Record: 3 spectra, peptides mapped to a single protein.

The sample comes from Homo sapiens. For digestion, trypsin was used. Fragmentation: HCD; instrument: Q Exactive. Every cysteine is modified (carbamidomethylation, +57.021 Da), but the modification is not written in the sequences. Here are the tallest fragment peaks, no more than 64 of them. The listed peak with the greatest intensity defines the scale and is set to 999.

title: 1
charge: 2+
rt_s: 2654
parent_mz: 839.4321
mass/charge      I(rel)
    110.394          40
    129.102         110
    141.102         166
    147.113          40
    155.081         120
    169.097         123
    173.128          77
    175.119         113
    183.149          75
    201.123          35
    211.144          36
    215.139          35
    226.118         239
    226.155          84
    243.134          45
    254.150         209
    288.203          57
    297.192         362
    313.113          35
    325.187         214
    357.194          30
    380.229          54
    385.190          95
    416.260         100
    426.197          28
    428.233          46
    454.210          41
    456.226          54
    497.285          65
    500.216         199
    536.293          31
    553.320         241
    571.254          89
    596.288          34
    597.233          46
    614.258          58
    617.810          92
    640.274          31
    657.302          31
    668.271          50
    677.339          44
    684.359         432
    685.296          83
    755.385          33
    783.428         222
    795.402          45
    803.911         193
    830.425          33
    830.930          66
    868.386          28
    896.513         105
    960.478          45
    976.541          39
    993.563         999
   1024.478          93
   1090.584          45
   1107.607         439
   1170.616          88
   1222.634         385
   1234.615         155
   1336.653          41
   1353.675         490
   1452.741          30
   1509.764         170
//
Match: APGVMDNPLVMHQLR, 99%
Peak annotations: a(2) (141.102), internal PG (155.081), b(2) (169.097), y(1) (175.119), internal PL-CO (183.149), internal PL (211.144), b(3) (226.118), internal PGV (254.150), y(2) (288.203), a(4) (297.192), b(4) (325.187), internal PGVM (385.190), y(3) (416.260), a(5) (428.233), b(5) (456.226), y(8)++ (497.285), internal PGVMD (500.216), y(4)-NH3 (536.293), y(4) (553.320), b(6) (571.254), internal PGVMDN (614.258), a(7) (657.302), b(7)-NH3 (668.271), y(11)++ (677.339), y(5) (684.359), b(7) (685.296), y(13)++ (755.385), y(6) (783.428), y(14)-NH3++ (795.402), y(14)++ (803.911), p-H2O++ (830.425), p-H2O++ isotope (830.930), y(7) (896.513), y(8)-NH3 (976.541), y(8) (993.563), y(9)-NH3 (1090.584), y(9) (1107.607), y(10) (1222.634), y(11)-NH3 (1336.653), y(11) (1353.675), y(12) (1452.741), y(13) (1509.764)

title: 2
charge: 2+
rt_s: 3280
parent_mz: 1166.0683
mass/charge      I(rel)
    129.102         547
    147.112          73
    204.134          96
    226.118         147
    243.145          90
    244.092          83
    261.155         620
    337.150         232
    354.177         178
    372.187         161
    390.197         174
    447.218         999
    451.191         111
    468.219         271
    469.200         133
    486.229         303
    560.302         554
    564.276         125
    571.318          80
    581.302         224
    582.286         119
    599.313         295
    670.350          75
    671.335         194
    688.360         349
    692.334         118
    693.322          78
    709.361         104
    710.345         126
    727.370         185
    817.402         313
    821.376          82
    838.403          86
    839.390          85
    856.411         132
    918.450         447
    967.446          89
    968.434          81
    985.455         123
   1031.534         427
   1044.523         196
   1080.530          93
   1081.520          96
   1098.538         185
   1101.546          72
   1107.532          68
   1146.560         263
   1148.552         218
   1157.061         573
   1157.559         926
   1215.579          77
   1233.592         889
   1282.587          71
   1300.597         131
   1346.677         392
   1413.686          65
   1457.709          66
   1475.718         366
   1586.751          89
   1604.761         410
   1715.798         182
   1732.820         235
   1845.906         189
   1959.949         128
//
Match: ENKNLQEEISDLTEQLGEGGK, 99%
Peak annotations: y(1)-H2O (129.102), y(1) (147.112), y(2) (204.134), y(3)-H2O (243.145), b(2) (244.092), y(3) (261.155), b(3)-H2O (354.177), b(3) (372.187), y(4) (390.197), y(5) (447.218), b(4)-H2O (468.219), b(4)-NH3 (469.200), b(4) (486.229), y(6) (560.302), a(5) (571.318), b(5)-H2O (581.302), b(5)-NH3 (582.286), b(5) (599.313), y(7)-H2O (670.350), y(7)-NH3 (671.335), y(7) (688.360), b(6)-H2O (709.361), b(6)-NH3 (710.345), b(6) (727.370), y(8) (817.402), b(7)-H2O (838.403), b(7)-NH3 (839.390), b(7) (856.411), y(9) (918.450), b(8)-H2O (967.446), b(8)-NH3 (968.434), b(8) (985.455), y(10) (1031.534), y(19)++ (1044.523), b(9)-H2O (1080.530), b(9)-NH3 (1081.520), b(9) (1098.538), y(20)++ (1101.546), y(11) (1146.560), p-H2O++ (1157.061), p-NH3++ (1157.559), y(12)-H2O (1215.579), y(12) (1233.592), b(11)-H2O (1282.587), b(11) (1300.597), y(13) (1346.677), b(12) (1413.686), y(14)-H2O (1457.709), y(14) (1475.718), y(15)-H2O (1586.751), y(15) (1604.761), y(16)-NH3 (1715.798), y(16) (1732.820), y(17) (1845.906), y(18) (1959.949)

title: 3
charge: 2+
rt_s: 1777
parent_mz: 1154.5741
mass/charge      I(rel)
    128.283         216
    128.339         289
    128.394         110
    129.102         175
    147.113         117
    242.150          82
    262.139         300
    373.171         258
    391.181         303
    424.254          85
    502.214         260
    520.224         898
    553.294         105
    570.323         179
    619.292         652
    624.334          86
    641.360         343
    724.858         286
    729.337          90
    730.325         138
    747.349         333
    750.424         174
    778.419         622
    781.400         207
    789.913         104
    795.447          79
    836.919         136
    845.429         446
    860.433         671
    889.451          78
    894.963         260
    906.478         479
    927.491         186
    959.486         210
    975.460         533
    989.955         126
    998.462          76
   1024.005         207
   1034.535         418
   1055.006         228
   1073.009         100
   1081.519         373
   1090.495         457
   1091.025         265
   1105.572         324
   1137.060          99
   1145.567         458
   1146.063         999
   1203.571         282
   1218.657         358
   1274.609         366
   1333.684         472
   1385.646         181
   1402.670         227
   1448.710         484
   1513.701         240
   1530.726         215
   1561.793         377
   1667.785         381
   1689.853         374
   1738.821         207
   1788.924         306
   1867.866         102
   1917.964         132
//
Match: KALQEAHQQALDDLQVEEDK, 99%
Peak annotations: y(1)-H2O (129.102), y(1) (147.113), internal LQ (242.150), y(2) (262.139), y(3)-H2O (373.171), y(3) (391.181), b(4)-NH3 (424.254), y(4)-H2O (502.214), y(4) (520.224), b(10)++ (553.294), b(5) (570.323), y(5) (619.292), b(6)-NH3 (624.334), b(6) (641.360), b(13)++ (724.858), y(6)-H2O (729.337), y(6)-NH3 (730.325), y(6) (747.349), a(7) (750.424), b(7) (778.419), b(14)++ (781.400), b(15)-NH3++ (836.919), b(15)++ (845.429), y(7) (860.433), b(8)-NH3 (889.451), b(16)++ (894.963), b(8) (906.478), b(17)++ (959.486), y(8) (975.460), y(17)-NH3++ (989.955), y(17)++ (998.462), b(18)++ (1024.005), b(9) (1034.535), y(18)++ (1055.006), b(19)-NH3++ (1073.009), b(19)++ (1081.519), y(9) (1090.495), b(10) (1105.572), p-H2O++ (1145.567), p-NH3++ (1146.063), y(10) (1203.571), b(11) (1218.657), y(11) (1274.609), b(12) (1333.684), y(12)-NH3 (1385.646), y(12) (1402.670), b(13) (1448.710), y(13)-NH3 (1513.701), y(13) (1530.726), b(14) (1561.793), y(14) (1667.785), b(15) (1689.853), y(15) (1738.821), b(16) (1788.924), y(16) (1867.866), b(17) (1917.964)

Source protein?
Myosin-6 (MYH6, P13533).